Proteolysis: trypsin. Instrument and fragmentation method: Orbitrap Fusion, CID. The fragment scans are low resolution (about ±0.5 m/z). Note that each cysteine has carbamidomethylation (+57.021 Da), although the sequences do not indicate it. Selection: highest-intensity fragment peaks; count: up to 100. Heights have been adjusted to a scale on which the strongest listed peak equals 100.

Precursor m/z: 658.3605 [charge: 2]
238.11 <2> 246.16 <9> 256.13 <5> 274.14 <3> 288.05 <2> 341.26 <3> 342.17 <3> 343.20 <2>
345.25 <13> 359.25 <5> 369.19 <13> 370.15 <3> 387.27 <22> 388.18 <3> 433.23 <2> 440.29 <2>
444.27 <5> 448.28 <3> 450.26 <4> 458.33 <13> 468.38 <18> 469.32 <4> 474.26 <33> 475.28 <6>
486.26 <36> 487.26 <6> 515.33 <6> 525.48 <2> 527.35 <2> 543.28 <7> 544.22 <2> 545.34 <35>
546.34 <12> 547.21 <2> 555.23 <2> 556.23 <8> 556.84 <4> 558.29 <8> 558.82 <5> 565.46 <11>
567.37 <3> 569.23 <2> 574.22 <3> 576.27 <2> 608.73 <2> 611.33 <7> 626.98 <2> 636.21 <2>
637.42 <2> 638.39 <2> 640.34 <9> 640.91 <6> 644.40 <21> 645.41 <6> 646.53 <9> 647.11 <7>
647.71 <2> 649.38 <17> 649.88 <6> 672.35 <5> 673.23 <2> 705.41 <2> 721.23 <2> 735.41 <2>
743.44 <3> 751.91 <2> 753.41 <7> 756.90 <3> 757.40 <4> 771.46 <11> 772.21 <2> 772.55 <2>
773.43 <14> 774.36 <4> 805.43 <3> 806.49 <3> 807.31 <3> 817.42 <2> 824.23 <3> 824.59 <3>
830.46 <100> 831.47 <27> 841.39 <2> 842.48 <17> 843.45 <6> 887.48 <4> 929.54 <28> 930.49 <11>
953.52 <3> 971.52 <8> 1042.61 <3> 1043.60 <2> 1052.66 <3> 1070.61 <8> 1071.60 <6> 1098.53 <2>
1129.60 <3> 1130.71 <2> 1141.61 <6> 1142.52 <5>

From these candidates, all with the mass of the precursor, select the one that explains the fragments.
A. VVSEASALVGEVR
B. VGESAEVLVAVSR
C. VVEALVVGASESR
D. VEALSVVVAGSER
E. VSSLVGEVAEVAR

E, namely VSSLVGEVAEVAR. In terms of matched b and y ions, the counts are 12 for A, 7 for B, 5 for C, 5 for D and 22 for E.

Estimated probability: 99%
Annotated peaks:
ion	m/z
y8	830.46
b5	486.26
y5	545.34
y4	474.26
y9	929.54
y8 M+1	831.47
b4	387.27
y6	644.40
b5-H2O	468.38
b9	842.48
p-H2O^2	649.38
y7	773.43
y3	345.25
b4-H2O	369.19
a5	458.33
y5 M+1	546.34
y9 M+1	930.49
b8	771.46
y11^2	565.46
y2 or a3	246.16
b10	971.52
b11	1070.61
b6	543.28
b8-H2O	753.41
b11 M+1	1071.60
y4 M+1	475.28
b12	1141.61
b9 M+1	843.45
y6 M+1	645.41
b5 M+1	487.26
a6	515.33
b7	672.35
a4	359.25
b12 M+1	1142.52
b3-H2O	256.13
y7 M+1	774.36
y11	1129.60
b4 M+1	388.18
b11-H2O	1052.66
b3	274.14
b4-H2O M+1	370.15
b10-H2O	953.52
a8	743.44
b6 M+1	544.22
b7 M+1	673.23
y11 M+1	1130.71